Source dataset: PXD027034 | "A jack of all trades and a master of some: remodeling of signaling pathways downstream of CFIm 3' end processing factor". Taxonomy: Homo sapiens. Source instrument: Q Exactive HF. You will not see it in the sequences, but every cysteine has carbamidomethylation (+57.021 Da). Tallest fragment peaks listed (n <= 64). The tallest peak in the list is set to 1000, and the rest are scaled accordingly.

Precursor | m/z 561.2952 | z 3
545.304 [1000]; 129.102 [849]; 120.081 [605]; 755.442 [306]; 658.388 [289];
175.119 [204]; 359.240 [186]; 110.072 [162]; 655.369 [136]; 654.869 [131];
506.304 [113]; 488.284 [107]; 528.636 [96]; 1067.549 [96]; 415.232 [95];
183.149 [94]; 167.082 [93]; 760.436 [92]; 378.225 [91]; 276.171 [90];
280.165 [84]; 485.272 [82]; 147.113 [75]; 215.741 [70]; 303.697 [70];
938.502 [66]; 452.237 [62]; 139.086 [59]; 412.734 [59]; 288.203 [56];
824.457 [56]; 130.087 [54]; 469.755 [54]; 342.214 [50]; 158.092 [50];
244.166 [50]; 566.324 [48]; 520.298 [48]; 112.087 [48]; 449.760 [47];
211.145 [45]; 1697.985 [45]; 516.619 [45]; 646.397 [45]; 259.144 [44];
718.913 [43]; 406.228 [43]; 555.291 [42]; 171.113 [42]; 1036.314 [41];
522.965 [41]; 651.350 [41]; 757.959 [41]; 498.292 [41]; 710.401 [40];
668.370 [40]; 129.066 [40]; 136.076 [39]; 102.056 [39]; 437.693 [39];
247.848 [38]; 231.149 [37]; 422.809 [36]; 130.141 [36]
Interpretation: FKKLENS[+79.9663]PLGEALR [0.99]
Chemical formula: C72H121N20O24P
Calculated mass: 1680.8600 Da
Precursor error: +2.2 ppm
Matched intensity: 64%
Protein match: OCIA domain-containing protein 1 (OCIAD1, Q9NX40)
Species: Homo sapiens
Neutral mass: 1680.864 Da
Identified fragments: 175.119 y_1, 288.203 y_2, 359.240 y_3, 488.284 y_4, 545.304 y_5, 658.388 y_6, 755.442 y_7, 378.225 y_7(2+), 276.171 b_2, 646.397 b_5, 760.436 b_6, 158.092 y_1-17, 342.214 y_3-17, 824.457 y_8-98, 412.734 y_8-98(2+), 938.502 y_9-98, 469.755 y_9-98(2+), 1067.549 y_10-98, 654.869 y_12-98(2+), 718.913 y_13-98(2+), 259.144 b_2-17, 415.232 b_7-98(2+), 520.298 b_9-98(2+), 528.636 precursor-98(3+), 555.291 precursor-18(3+), 171.113 internal-LG, 183.149 internal-PL-28, 211.145 internal-PL, 485.272 internal-KLEN, 102.056 Imm-E, 112.087 Imm-R-17, 120.081 Imm-F, 655.369 y_12-98(2+) isotope